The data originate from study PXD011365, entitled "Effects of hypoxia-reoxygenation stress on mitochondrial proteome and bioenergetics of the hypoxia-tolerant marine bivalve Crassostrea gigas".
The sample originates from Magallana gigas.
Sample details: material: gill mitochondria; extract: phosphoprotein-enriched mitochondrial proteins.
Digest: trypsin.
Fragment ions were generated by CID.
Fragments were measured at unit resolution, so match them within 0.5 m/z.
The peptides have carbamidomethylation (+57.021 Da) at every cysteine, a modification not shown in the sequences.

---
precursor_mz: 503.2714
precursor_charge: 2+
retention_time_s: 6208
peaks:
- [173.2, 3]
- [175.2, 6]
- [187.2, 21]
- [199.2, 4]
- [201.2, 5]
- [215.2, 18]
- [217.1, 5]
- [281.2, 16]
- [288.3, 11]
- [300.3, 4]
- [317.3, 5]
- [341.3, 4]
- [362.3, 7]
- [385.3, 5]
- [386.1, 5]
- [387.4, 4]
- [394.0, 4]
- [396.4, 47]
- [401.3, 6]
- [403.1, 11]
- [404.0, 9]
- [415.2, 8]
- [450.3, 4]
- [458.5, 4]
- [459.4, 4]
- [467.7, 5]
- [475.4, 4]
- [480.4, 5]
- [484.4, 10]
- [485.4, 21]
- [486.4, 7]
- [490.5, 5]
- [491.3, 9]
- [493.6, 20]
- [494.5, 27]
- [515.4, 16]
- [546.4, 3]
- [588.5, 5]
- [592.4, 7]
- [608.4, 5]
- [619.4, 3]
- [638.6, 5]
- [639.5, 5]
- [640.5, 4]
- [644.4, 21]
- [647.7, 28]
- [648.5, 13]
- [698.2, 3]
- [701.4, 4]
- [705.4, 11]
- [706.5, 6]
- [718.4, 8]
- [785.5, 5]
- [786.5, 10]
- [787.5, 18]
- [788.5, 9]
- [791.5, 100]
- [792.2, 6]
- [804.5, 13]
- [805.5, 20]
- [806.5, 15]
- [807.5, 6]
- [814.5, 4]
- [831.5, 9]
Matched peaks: y1 175.2 | y2 288.3 | y3 401.3 | y4 515.4 | y5 644.4 | y6 791.5 | y6++ 396.4 | b2 215.2 | b3 362.3 | b4 491.3 | b6 718.4 | b7 831.5 | b6-NH3 701.4 | b7-NH3 814.5 | a2 187.2 | prec-H2O++ 494.5
Proposed peptide: DVFENIIR, almost certain, 99%
Modifications: none
Molecular formula: C45H72N12O14
Theoretical neutral mass: 1004.5291 Da
Precursor mass error: -0.8 ppm
Matched intensity: 45%
Bond coverage: 6 of 7
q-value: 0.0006